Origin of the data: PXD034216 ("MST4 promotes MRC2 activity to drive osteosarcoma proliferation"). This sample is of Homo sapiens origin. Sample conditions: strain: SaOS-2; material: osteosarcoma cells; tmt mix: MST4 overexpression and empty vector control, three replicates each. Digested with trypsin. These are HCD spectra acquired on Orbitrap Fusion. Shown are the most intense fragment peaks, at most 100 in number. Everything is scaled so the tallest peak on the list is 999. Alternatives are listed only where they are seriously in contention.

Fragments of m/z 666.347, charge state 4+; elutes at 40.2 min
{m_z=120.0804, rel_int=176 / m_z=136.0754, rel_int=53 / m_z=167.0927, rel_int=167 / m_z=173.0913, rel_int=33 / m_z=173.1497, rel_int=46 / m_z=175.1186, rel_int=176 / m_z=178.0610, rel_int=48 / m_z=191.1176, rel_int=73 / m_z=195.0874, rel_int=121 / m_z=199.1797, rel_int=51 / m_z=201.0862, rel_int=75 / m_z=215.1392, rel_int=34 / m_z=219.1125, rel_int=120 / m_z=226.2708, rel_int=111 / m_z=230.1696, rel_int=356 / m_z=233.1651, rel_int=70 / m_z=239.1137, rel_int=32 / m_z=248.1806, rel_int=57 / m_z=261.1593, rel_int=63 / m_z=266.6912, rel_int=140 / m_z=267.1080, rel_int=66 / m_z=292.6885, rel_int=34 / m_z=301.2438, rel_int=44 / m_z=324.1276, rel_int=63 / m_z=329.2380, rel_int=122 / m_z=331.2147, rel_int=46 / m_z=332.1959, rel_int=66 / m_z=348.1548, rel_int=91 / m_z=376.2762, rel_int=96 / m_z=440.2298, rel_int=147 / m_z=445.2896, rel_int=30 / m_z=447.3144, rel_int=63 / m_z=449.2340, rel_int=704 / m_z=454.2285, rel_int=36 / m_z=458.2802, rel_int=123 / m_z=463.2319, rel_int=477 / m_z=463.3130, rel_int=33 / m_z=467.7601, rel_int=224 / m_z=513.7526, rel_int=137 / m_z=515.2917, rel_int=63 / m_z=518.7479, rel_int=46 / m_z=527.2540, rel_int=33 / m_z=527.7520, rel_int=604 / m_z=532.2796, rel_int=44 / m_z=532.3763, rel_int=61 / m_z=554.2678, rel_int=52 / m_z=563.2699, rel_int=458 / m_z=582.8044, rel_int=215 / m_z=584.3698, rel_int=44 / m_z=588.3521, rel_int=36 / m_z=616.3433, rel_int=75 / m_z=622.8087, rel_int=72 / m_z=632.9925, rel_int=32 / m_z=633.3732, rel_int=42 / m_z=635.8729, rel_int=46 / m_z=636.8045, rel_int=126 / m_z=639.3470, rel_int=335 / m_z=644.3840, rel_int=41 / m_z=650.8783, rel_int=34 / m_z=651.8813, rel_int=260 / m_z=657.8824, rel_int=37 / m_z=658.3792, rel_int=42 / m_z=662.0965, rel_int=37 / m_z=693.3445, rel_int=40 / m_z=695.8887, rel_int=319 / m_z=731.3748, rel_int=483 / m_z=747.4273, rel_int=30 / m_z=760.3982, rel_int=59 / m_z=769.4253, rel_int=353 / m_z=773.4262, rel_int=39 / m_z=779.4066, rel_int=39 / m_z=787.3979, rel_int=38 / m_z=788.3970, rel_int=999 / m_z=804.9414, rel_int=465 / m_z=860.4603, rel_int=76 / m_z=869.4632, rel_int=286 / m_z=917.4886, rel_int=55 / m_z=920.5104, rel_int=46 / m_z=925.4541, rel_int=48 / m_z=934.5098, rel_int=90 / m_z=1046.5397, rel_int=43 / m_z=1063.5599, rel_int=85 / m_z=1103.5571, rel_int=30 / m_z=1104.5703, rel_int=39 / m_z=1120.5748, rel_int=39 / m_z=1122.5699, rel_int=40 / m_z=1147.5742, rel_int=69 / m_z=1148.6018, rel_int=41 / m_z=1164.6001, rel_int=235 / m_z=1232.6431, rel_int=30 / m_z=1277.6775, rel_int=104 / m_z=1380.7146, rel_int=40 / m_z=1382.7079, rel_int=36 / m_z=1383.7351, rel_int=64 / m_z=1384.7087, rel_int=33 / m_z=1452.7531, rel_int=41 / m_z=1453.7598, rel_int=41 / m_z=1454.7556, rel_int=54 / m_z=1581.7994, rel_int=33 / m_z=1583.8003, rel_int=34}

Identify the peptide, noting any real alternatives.
(tmt)-VEGTDGHEAFLLTEGSEEK(tmt)R
Posterior probability: 99%
Close rivals: none in contention

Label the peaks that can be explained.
[(120.0804, "F immonium"), (167.0927, "int. GH-CO"), (173.0913, "int. EA-CO"), (175.1186, "y1"), (191.1176, "int. AF-CO"), (195.0874, "int. GH"), (201.0862, "int. EA"), (215.1392, "int. LT"), (219.1125, "int. AF"), (230.1696, "intact tag"), (233.1651, "int. FL-CO"), (239.1137, "int. HE-CO"), (261.1593, "int. FL"), (266.6912, "y2^2"), (267.1080, "int. HE"), (301.2438, "a1"), (324.1276, "int. GHE"), (329.2380, "b1"), (331.2147, "y3^2"), (332.1959, "int. AFL"), (348.1548, "int. EAF"), (454.2285, "b7-H2O^2"), (458.2802, "b2"), (463.2319, "b7^2"), (467.7601, "y6^2"), (518.7479, "b8-H2O^2"), (527.7520, "b8^2"), (532.2796, "y7^2"), (532.3763, "y2"), (554.2678, "b9-H2O^2"), (563.2699, "b9^2"), (582.8044, "y8^2"), (588.3521, "a4"), (616.3433, "b4"), (636.8045, "b10^2"), (639.3470, "y9^2"), (662.0965, "p-NH3^4"), (693.3445, "b11^2"), (695.8887, "y10^2"), (731.3748, "b5"), (760.3982, "a6"), (769.4253, "y11^2"), (773.4262, "y4-NH3"), (788.3970, "b6"), (804.9414, "y12^2"), (860.4603, "y5-NH3"), (869.4632, "y13^2"), (917.4886, "y6-NH3"), (925.4541, "b7"), (934.5098, "y6"), (1063.5599, "y7"), (1147.5742, "y8-NH3"), (1164.6001, "y8"), (1277.6775, "y9"), (1581.7994, "b13-H2O")]

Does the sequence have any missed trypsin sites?
1 altogether: after K19.